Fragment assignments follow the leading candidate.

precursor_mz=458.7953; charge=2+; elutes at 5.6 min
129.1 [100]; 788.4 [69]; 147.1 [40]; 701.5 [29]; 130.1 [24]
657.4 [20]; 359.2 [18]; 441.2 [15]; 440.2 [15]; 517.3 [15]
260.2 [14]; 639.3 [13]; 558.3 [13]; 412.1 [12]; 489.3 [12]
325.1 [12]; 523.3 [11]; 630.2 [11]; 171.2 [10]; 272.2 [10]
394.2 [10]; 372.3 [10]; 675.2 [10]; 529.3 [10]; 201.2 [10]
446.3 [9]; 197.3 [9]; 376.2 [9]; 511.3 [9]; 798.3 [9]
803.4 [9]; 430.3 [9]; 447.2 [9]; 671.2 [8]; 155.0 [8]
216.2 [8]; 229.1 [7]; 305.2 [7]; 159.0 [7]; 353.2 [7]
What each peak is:
147.1: y(1) +K
260.2: y(2) +I
359.2: y(3) +V
446.3: y(4) +S
517.3: y(5) +A
701.5: y(7) +AL
788.4: y(8) +S
216.2: b(2) +KS
558.3: b(6)
657.4: b(7) +V
129.1: y(1)-H2O
639.3: b(7)-H2O
First choice: KSALASVIK
How sure: 0.99
Alternative assignments: n/a
Modifications: none; Mass error: +0.8 ppm; Order not fixed by the main ion series: A3-L4

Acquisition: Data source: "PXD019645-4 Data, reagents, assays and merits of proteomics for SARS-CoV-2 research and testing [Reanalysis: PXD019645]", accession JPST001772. Proteins were proteolysed with trypsin. These spectra were measured on Orbitrap Fusion Lumos. Fragment masses are of low resolution, good to about 0.5 m/z.